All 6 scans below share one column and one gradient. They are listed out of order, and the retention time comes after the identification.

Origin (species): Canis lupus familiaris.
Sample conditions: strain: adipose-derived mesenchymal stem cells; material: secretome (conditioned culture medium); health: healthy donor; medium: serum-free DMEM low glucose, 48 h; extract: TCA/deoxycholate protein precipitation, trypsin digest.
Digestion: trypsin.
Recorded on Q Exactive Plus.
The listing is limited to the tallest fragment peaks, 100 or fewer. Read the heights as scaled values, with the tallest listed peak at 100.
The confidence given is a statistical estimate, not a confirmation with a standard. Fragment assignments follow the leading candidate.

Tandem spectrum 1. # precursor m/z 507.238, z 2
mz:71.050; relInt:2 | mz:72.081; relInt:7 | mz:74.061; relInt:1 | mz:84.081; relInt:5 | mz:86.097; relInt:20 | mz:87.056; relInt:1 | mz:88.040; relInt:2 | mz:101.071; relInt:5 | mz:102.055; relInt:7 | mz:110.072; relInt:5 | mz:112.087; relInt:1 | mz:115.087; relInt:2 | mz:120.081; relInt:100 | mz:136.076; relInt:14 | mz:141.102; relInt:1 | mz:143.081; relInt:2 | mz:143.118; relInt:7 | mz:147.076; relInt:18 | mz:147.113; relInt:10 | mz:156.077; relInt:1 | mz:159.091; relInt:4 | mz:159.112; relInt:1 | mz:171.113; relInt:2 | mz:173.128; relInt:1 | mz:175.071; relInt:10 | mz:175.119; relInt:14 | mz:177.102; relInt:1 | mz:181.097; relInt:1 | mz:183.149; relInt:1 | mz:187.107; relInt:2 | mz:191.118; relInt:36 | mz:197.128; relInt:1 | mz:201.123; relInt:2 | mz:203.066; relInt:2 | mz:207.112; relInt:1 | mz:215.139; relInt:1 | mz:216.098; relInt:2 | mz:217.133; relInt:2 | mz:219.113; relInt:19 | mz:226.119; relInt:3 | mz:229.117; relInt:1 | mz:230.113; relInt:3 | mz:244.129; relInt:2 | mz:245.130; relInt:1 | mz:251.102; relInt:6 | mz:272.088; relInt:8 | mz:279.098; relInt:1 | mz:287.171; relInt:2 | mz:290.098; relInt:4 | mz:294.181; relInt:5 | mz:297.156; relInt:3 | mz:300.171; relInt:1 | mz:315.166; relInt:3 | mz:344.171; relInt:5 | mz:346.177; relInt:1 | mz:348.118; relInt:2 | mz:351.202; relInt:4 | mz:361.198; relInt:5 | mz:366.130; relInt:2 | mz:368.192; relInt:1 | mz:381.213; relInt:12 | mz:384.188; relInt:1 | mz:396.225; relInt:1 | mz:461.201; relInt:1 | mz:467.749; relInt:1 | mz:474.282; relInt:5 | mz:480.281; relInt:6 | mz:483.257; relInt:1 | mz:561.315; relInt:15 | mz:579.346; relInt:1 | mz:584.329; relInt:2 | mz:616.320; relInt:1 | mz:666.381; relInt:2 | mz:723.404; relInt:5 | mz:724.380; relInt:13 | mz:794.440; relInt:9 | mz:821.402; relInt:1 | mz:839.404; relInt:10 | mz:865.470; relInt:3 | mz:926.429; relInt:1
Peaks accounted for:
ion	m/z
y1	175.119
y2	361.198
y3	474.282
y4	561.315
y5	724.380
y6	839.404
y7	926.429
b2	175.071
b3	290.098
y2-NH3	344.171
b3-H2O	272.088
a2	147.076
internal-SDY-H2O	348.118
internal-SDY	366.130
L/I immonium	86.097
D immonium	88.040
R-NH3 immonium	112.087
Y immonium	136.076
W immonium	159.091
Sequence: SSDYSLWR (prob. 99%)
tR = 38.4 min

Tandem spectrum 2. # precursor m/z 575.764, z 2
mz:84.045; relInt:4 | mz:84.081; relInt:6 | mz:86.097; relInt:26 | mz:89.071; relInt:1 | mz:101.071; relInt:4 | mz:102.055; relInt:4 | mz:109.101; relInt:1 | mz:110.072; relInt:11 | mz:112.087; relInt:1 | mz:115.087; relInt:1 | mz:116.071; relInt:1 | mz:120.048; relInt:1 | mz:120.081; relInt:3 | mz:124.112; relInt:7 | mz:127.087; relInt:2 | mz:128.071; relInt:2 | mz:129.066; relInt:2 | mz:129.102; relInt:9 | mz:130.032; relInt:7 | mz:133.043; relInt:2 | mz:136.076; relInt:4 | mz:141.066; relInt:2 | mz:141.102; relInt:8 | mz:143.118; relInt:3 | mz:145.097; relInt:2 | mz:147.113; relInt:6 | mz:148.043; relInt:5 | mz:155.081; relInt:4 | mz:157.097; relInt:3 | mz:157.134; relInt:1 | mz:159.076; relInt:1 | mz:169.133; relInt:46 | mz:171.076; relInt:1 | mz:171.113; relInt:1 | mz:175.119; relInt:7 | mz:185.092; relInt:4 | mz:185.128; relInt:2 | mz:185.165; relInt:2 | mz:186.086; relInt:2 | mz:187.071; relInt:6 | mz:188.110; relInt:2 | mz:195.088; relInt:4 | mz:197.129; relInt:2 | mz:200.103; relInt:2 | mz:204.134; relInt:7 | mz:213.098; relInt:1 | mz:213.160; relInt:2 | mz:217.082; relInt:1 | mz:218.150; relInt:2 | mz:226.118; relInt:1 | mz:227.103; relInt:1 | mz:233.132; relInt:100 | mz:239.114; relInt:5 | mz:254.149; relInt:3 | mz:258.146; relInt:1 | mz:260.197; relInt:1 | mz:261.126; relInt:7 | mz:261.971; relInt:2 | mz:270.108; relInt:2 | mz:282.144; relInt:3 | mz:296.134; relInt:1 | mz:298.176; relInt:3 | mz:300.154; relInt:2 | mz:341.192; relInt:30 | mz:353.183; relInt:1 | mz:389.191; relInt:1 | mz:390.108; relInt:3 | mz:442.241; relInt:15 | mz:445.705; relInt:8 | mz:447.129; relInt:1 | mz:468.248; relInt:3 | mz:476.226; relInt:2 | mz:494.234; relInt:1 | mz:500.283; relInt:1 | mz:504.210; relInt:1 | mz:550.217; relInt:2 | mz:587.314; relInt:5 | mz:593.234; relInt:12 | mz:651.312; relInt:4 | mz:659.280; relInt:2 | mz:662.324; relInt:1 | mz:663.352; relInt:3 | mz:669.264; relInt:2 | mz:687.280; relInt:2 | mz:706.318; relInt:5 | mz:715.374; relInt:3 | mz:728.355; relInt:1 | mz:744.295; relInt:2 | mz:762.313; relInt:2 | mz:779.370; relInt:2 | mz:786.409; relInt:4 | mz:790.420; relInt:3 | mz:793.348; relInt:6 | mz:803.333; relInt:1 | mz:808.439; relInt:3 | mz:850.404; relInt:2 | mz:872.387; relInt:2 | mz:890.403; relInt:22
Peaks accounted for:
ion	m/z
y1	147.113
y2	204.134
y3	341.192
y4	442.241
y5	593.234
y6	706.318
y7	793.348
y8	890.403
y8^2	445.705
b2	261.126
y1-H2O	129.102
y8-H2O	872.387
b2-CH4SO	197.129
a1	120.048
a2	233.132
internal-PS-CO	157.097
internal-PS	185.092
internal-HG	195.088
internal-TH	239.114
internal-THG	296.134
internal-IPS	298.176
internal-C(+47.98)TH	390.108
internal-C(+47.98)THG	447.129
internal-PSLC(+47.98)T	550.217
internal-PSLC(+47.98)TH	687.280
K-NH3 immonium	84.081
L/I immonium	86.097
H immonium	110.072
Sequence: M(+15.99)IPSLC(+47.98)THGK (prob. 90%)
tR = 26.1 min

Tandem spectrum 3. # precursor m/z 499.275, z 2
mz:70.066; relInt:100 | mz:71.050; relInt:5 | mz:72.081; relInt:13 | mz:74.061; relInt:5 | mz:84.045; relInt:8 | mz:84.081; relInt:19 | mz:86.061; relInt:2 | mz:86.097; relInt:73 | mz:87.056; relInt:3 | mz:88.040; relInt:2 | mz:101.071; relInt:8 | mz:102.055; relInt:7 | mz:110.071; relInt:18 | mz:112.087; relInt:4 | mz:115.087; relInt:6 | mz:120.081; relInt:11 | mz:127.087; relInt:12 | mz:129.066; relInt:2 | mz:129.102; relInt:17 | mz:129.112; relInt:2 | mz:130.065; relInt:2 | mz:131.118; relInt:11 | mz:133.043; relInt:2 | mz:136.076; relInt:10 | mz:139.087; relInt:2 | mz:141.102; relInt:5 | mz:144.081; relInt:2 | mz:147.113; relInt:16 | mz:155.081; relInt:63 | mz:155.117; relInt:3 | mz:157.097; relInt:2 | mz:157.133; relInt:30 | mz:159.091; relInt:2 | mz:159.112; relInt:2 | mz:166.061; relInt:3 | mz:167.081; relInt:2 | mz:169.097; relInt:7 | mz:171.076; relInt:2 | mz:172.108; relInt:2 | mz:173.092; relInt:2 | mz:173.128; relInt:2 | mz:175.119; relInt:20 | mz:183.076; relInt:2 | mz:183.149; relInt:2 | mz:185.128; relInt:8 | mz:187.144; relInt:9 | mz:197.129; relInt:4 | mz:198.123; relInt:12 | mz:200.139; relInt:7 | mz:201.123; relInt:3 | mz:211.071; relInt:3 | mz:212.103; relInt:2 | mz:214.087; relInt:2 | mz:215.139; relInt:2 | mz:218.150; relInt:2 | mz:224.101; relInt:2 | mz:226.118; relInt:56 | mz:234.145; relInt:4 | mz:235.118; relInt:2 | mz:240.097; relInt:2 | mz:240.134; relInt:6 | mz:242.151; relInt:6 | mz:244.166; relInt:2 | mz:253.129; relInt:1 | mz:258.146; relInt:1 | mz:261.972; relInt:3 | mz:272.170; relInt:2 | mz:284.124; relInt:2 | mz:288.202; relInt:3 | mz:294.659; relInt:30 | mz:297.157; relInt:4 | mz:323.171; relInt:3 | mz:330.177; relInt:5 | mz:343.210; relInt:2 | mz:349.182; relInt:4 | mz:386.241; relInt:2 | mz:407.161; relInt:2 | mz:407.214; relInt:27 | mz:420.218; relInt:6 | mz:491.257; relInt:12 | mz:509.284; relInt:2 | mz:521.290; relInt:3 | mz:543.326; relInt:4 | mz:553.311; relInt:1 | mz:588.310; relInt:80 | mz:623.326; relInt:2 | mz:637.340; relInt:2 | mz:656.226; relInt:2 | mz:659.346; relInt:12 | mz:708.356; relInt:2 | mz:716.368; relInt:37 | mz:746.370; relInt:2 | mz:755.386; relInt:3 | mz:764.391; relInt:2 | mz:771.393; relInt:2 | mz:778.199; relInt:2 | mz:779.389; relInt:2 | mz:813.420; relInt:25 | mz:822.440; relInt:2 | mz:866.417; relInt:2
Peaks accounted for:
ion	m/z
y1	175.119
y3	349.182
y4	420.218
y5	491.257
y6	588.310
y6^2	294.659
y7	659.346
y7^2	330.177
y8	716.368
y9	813.420
y9^2	407.214
b2	185.128
a2	157.133
internal-GA-CO	101.071
internal-PG-CO	127.087
internal-GA	129.066
internal-AP-CO	141.102
internal-PG	155.081
internal-AP	169.097
internal-PGA	226.118
internal-APA	240.134
internal-GAPA	297.157
internal-PGAP	323.171
P immonium	70.066
L/I immonium	86.097
R-NH3 immonium	112.087
R immonium	129.112
Sequence: ALPGAPAASSR (prob. 99%)
tR = 20.8 min

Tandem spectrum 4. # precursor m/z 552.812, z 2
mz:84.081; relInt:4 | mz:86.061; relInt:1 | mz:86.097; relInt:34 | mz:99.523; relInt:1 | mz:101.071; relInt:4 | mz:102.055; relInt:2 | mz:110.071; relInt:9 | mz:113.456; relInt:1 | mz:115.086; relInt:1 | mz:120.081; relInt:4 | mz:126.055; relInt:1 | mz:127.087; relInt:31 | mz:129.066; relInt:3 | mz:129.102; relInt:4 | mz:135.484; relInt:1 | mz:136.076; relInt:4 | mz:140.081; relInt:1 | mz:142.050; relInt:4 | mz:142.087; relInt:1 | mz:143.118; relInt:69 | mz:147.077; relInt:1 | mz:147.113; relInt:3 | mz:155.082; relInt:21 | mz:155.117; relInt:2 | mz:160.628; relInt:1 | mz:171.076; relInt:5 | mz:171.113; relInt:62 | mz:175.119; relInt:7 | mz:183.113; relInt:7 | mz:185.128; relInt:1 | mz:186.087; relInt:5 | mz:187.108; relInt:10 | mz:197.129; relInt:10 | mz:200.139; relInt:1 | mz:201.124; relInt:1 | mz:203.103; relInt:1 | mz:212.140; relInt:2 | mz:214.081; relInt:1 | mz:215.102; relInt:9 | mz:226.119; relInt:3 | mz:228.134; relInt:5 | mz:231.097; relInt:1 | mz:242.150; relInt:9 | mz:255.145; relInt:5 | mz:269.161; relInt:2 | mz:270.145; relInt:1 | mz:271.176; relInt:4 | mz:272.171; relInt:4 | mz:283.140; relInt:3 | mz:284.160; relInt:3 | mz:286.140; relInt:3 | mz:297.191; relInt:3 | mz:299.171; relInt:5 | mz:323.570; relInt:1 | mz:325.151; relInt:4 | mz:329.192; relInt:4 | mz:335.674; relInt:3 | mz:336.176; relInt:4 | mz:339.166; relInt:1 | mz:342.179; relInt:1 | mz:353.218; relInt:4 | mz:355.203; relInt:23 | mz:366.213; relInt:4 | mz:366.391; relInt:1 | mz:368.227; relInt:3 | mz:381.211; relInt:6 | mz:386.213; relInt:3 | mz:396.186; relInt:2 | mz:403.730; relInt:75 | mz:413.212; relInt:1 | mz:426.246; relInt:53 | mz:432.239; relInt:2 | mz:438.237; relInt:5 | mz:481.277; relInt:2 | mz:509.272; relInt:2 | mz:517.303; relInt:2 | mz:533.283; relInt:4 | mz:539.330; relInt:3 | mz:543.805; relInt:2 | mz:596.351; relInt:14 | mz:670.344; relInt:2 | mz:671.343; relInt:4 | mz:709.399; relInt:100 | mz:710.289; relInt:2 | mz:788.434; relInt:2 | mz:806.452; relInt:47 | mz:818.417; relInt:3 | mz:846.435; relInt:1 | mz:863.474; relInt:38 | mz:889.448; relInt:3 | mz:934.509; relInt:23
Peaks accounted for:
ion	m/z
y1	175.119
y2	272.171
y3	329.192
y4	426.246
y5	539.330
y6	596.351
y7	709.399
y7^2	355.203
y8	806.452
y8^2	403.730
y9	863.474
y9^2	432.239
y10	934.509
b2	171.113
b3	242.150
b4	299.171
b6	509.272
y2-NH3	255.145
a2	143.118
a4	271.176
a6	481.277
precursor-H2O^2	543.805
internal-AG-CO	101.071
internal-GP-CO	127.087
internal-AG	129.066
internal-GP	155.082
internal-P(+15.99)G	171.076
internal-LA	185.128
internal-AGP	226.119
internal-P(+15.99)GI	284.160
internal-GPP(+15.99)G	325.151
internal-AGPP(+15.99)	339.166
internal-PP(+15.99)GI	381.211
internal-P(+15.99)GIPG	438.237
L/I immonium	86.097
Sequence: GLAGPP(+15.99)GIPGPR (prob. 90%)
tR = 32.2 min

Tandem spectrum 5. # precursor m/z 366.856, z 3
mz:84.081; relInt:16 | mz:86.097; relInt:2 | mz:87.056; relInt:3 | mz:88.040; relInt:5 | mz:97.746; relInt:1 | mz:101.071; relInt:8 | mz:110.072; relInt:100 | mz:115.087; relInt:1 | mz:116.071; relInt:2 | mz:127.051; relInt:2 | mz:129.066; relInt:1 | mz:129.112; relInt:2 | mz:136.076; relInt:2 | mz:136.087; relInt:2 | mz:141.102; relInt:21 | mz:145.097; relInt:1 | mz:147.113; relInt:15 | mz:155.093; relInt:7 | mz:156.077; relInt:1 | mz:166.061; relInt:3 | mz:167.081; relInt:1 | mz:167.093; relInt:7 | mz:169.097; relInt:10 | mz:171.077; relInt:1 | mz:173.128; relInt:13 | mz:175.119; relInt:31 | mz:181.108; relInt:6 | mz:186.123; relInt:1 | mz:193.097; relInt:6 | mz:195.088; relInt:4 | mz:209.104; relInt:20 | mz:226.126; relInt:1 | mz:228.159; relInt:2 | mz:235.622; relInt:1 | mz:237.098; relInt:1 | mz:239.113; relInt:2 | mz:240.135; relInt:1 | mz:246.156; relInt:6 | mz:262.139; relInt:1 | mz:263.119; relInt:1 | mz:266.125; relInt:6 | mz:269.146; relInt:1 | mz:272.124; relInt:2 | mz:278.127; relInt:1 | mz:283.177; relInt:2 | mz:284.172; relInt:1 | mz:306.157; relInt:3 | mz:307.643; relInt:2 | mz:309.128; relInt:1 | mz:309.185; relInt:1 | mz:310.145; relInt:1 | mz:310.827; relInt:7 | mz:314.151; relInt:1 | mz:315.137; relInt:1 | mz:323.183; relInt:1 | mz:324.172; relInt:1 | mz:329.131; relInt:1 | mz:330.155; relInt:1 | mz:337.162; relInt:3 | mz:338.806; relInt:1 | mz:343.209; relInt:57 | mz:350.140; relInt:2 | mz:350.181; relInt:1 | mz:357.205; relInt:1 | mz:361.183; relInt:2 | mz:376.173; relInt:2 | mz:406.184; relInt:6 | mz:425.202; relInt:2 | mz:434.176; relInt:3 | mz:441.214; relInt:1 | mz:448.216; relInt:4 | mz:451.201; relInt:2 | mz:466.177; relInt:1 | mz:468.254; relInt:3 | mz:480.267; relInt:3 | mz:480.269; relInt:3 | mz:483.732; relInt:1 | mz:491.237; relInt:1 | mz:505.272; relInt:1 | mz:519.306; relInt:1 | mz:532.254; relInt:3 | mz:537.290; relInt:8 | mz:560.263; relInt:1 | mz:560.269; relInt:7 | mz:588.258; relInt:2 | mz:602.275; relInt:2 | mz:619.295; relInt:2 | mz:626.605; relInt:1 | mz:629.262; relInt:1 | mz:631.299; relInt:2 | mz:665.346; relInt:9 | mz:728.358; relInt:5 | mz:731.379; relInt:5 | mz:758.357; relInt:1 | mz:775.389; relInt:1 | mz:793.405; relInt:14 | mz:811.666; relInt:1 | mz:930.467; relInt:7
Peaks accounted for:
ion	m/z
y1	175.119
y2	246.156
y3	343.209
y4	480.267
y5	537.290
y5^2	269.146
y6	665.346
y7	793.405
y8	930.467
y8^3	310.827
b2	169.097
b3	306.157
b6	619.295
b6-NH3	602.275
a2	141.102
precursor-NH3^3	361.183
internal-GH-CO	167.093
internal-AH-CO	181.108
internal-GH	195.088
internal-AH	209.104
internal-HQ	266.125
internal-AHQ	337.162
Q immonium	101.071
H immonium	110.072
R immonium	129.112
Sequence: PAHQQGHPAR (prob. 99%)
tR = 10.7 min

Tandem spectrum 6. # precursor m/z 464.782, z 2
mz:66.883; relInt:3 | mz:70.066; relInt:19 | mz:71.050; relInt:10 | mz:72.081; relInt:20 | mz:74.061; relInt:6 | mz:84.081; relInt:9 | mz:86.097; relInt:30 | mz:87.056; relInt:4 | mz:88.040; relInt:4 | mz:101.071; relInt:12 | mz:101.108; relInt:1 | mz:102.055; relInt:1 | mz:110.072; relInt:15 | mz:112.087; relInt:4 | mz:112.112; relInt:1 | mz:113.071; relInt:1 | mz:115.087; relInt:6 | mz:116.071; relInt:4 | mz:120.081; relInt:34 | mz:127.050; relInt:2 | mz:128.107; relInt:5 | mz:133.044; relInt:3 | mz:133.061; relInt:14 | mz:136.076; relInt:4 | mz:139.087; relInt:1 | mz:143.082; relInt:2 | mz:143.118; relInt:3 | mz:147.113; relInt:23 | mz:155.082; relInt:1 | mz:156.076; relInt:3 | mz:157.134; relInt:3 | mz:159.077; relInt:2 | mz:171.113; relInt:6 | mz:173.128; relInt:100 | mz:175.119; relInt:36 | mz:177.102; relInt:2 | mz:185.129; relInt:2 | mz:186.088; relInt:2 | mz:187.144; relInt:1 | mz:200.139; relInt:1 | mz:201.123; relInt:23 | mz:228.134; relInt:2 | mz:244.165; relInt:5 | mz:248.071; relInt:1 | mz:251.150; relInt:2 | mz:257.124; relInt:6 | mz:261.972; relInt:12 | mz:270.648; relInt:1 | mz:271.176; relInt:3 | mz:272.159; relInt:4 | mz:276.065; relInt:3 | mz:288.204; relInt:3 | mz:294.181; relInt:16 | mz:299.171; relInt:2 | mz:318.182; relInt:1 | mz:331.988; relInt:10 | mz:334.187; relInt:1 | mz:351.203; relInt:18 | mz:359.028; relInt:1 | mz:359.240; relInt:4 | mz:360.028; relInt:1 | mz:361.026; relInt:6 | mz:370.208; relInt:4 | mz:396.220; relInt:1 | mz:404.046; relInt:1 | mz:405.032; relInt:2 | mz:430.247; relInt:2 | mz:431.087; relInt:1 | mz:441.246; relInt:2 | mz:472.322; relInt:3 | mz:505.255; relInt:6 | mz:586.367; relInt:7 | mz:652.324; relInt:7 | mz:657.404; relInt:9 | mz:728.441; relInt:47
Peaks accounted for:
ion	m/z
y1	175.119
y2	288.204
y3	359.240
y4	472.322
y5	586.367
y6	657.404
y7	728.441
b2	201.123
b3	272.159
y2-NH3	271.176
a1	74.061
a2	173.128
a3	244.165
internal-AA-CO	115.087
internal-AA	143.082
internal-VA-CO	143.118
internal-LA-CO	157.134
internal-VA	171.113
internal-LA	185.129
internal-AN	186.088
internal-NL-CO	200.139
internal-NL	228.134
internal-AAN	257.124
internal-ANL	299.171
internal-AANL	370.208
V immonium	72.081
L/I immonium	86.097
N immonium	87.056
R-NH3 immonium	112.087
Sequence: TVAANLALR (prob. 99%)
tR = 31.0 min